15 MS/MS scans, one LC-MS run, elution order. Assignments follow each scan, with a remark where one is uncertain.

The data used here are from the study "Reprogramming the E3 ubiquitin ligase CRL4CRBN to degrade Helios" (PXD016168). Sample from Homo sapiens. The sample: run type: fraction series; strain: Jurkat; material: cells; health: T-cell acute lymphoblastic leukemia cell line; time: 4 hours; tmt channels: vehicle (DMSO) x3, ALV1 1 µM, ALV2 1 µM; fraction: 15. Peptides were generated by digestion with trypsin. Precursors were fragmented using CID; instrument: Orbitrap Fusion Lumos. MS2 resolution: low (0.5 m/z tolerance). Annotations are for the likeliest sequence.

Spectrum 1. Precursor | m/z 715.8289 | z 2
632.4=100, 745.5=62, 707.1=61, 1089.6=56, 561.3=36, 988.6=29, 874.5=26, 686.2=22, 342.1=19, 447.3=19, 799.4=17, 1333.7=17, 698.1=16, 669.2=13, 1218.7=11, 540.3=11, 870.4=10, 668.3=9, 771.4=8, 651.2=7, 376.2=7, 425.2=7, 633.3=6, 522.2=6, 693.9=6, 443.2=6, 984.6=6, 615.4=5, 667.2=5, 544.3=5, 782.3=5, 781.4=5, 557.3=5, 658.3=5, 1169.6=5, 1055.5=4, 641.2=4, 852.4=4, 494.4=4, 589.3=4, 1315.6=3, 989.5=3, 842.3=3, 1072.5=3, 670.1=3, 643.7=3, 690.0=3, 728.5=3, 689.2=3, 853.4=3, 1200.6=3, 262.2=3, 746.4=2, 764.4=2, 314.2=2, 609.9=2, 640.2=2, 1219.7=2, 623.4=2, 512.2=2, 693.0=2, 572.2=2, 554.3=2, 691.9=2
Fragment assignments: none made
Putative peptide: unknown

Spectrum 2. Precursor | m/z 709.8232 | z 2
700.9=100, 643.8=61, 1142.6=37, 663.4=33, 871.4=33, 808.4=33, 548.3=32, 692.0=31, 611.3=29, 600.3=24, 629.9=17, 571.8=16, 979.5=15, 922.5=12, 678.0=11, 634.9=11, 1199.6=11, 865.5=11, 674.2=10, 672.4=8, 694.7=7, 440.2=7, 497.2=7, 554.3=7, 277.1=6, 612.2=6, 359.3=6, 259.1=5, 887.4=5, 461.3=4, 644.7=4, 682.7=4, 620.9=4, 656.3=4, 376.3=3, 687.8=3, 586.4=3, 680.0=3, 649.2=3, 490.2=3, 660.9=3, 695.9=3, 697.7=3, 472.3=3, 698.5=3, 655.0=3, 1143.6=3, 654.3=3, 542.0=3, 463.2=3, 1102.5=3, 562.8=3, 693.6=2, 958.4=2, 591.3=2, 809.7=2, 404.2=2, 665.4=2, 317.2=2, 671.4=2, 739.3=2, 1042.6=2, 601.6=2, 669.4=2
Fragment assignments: none made
Putative peptide: unknown

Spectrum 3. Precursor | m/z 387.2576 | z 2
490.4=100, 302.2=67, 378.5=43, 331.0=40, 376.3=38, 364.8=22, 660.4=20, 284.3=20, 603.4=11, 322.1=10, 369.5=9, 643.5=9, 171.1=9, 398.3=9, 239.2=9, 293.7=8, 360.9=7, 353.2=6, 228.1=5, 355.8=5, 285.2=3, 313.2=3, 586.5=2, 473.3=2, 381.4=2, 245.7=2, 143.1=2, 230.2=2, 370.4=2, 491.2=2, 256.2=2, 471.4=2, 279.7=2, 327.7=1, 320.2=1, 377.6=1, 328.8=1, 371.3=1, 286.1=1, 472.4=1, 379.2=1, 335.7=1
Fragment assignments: none made
Putative peptide: no confident match

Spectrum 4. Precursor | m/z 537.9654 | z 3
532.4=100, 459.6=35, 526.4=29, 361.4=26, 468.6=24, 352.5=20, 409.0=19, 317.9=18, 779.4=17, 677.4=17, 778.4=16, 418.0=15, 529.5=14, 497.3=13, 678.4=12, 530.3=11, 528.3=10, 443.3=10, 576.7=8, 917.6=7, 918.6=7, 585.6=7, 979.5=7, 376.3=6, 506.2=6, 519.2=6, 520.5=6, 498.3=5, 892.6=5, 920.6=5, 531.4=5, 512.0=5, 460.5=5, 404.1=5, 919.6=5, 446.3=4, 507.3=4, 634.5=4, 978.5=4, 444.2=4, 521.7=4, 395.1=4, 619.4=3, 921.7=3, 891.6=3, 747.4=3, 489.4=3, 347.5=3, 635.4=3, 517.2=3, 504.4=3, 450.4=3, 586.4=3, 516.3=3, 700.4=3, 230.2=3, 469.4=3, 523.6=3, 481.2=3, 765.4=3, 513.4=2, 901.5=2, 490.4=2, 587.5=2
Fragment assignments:
443.3	y4
530.3	y5 +S
677.4	y6 +F
778.4	y7 +T
891.6	y8 +L
446.3	y8^2
978.5	y9 +S
497.3	b3 +[TMT6plex]-GPI
634.5	b4 +H
317.9	b4^2
361.4	b5^2 +S
418.0	b6^2 +L
468.6	b7^2 +T
409.0	b6-18^2
917.6	b7-18
459.6	b7-18^2
532.4	prec-18^3
444.2	y4 iso1
498.3	b3 iso1
531.4	y5 iso1
Putative peptide: [TMT6plex]-GPIHSLTFSPNGR
Estimated confidence: 0.90
Calculated mass: 1610.8732 Da
Species: Homo sapiens
Residues whose order the peaks leave open: G1-I3, P10-R13

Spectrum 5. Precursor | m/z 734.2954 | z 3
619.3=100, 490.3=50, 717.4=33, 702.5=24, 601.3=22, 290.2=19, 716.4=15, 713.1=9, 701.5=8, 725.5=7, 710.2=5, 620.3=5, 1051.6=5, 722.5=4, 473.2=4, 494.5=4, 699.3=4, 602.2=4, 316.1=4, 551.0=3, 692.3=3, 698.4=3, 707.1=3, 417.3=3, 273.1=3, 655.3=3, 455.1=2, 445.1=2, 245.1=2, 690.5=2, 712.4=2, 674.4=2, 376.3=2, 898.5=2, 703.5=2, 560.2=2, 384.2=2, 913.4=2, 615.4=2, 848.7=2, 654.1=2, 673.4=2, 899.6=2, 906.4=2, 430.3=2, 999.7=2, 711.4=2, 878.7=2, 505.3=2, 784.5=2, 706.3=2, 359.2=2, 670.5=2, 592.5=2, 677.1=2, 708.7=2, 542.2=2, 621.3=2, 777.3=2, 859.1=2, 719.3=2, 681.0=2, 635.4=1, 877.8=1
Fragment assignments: none made
Putative peptide: not identified

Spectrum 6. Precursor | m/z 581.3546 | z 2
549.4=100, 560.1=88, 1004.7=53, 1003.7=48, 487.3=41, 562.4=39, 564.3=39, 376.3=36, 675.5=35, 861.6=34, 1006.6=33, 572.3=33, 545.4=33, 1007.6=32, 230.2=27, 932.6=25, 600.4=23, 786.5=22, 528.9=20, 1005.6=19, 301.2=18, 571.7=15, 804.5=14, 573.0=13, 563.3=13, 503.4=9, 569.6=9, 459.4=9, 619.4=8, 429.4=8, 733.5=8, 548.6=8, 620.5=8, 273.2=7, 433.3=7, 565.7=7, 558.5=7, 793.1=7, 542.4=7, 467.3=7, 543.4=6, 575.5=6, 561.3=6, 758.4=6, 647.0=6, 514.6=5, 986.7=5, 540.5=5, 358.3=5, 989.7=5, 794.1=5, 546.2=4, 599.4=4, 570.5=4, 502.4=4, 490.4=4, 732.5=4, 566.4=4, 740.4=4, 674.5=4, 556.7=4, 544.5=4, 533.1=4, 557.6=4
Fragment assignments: none made
Putative peptide: no reliable match

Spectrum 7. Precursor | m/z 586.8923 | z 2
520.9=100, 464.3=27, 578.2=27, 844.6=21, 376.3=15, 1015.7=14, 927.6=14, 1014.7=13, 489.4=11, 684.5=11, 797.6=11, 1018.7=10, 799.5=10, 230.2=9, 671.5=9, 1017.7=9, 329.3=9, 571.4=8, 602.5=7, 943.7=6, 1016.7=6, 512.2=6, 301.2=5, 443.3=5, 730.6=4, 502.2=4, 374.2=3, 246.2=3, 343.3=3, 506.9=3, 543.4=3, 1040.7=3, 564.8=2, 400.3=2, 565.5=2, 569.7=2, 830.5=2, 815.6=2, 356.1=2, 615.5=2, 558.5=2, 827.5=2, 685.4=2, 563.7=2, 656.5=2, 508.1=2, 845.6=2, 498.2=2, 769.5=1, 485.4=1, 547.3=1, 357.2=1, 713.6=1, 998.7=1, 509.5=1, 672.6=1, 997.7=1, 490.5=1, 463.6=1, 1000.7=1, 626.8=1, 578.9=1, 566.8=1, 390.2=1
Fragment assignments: none made
Putative peptide: no peptide assigned

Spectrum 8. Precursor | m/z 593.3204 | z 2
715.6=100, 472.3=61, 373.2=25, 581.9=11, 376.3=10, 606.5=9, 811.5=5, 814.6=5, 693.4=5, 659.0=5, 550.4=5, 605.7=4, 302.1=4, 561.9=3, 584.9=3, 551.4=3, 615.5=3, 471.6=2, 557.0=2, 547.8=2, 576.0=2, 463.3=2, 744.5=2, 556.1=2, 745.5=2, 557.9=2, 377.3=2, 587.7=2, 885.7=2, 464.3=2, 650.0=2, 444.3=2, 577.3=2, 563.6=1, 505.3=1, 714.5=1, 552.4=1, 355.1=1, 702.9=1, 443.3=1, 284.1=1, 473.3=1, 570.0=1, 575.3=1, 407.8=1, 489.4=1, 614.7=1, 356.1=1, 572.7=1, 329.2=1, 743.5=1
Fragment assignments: none made
Putative peptide: no confident match

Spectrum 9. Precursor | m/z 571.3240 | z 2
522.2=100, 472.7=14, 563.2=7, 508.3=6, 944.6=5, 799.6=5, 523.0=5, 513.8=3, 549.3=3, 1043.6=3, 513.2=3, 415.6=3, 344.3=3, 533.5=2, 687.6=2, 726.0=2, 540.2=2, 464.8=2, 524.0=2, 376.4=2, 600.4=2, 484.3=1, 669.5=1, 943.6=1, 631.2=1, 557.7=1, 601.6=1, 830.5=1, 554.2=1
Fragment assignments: none made
Putative peptide: none found

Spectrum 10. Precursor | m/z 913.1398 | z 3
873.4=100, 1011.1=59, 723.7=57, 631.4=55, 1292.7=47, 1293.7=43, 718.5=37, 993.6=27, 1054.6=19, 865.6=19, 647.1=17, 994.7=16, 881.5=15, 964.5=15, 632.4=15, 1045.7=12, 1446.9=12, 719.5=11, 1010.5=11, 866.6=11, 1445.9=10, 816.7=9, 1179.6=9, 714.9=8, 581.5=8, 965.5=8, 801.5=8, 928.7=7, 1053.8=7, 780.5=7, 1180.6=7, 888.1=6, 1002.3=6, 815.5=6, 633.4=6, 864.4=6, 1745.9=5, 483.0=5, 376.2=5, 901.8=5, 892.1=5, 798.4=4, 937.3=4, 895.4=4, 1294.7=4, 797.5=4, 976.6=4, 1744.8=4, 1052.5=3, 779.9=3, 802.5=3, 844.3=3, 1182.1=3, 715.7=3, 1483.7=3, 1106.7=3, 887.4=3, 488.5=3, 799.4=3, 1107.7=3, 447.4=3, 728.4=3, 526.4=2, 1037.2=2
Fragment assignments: none made
Putative peptide: unidentified

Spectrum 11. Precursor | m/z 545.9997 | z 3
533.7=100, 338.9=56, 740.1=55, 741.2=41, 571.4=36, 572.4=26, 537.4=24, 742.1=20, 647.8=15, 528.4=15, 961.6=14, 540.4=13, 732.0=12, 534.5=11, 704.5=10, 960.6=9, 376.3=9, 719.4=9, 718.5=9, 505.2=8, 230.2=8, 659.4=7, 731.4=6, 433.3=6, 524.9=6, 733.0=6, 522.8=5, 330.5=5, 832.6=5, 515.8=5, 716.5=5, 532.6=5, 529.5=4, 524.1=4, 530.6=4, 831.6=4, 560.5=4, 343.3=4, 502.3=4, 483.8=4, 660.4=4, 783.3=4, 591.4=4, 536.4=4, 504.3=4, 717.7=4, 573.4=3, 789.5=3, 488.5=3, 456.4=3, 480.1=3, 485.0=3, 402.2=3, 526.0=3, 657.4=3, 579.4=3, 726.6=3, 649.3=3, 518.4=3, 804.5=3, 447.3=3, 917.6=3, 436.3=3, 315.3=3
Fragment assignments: none made
Putative peptide: not identified

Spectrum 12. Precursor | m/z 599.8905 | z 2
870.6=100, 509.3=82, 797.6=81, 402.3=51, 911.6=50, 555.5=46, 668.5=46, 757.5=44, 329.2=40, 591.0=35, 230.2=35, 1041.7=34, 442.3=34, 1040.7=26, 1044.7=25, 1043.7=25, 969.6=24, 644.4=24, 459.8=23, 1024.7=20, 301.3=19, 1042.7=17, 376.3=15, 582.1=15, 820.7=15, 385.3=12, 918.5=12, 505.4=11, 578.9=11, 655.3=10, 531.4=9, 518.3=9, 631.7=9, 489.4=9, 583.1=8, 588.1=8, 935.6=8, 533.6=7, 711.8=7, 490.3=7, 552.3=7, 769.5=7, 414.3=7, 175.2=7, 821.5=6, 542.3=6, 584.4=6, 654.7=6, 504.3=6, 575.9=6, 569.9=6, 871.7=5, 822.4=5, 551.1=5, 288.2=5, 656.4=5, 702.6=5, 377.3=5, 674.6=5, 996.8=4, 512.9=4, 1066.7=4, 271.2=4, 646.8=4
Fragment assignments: none made
Putative peptide: not identified

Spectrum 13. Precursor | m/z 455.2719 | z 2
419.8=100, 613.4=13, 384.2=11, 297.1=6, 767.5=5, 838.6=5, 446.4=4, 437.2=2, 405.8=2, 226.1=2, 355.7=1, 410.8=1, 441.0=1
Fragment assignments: none made
Putative peptide: not identified

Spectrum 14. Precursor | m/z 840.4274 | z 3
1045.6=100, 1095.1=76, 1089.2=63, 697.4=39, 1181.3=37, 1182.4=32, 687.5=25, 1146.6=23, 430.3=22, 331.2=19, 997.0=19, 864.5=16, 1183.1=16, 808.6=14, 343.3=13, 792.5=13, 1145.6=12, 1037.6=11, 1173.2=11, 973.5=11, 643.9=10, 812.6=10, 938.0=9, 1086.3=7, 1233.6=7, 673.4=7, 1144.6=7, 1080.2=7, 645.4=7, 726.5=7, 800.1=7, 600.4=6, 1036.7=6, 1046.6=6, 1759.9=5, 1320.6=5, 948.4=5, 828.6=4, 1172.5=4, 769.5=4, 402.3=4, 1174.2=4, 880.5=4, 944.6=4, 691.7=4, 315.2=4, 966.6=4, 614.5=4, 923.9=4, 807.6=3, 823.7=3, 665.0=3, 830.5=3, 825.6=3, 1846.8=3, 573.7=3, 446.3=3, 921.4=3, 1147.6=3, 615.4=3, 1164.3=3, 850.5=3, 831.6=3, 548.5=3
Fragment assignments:
687.5	b4
1173.2	b17^2
643.9	y15-18^3
331.2	y2 or b1
1095.1	y17^2 or b16^2
Putative peptide: [TMT6plex]-TNQNIM[Oxidation]ENRLLM[Oxidation]QDPERR
Estimated confidence: 0.25

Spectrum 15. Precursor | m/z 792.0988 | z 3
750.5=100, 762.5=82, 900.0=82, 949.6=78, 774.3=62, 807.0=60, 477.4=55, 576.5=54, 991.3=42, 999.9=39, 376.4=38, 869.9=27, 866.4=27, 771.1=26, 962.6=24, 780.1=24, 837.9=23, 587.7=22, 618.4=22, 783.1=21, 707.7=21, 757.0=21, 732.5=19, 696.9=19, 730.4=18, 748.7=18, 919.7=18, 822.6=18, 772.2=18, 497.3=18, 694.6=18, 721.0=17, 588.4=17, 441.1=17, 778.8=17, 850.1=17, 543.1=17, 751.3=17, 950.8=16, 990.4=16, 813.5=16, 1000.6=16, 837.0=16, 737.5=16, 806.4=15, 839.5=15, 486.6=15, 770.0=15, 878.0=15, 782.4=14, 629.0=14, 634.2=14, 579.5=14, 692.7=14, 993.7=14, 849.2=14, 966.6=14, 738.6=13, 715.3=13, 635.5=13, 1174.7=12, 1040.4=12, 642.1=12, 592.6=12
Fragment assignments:
376.4	y1 +K[TMT6plex]
477.4	y2 +T
576.5	y3 +V
762.5	y4 +W
441.1	b6^2
993.7	b7 +I
635.5	b9^2 +FE
750.5	b11^2 +DD
807.0	b12^2 +I
900.0	b13^2 +W
949.6	b14^2 +V
999.9	b15^2 +T
991.3	b15-18^2
Putative peptide: [TMT6plex]-QSHLANIFEDDIWVTK[TMT6plex]
Estimated confidence: 0.98
Calculated mass: 2373.2734 Da
Species: Homo sapiens
Residues whose order the peaks leave open: Q1-N6, F8-E9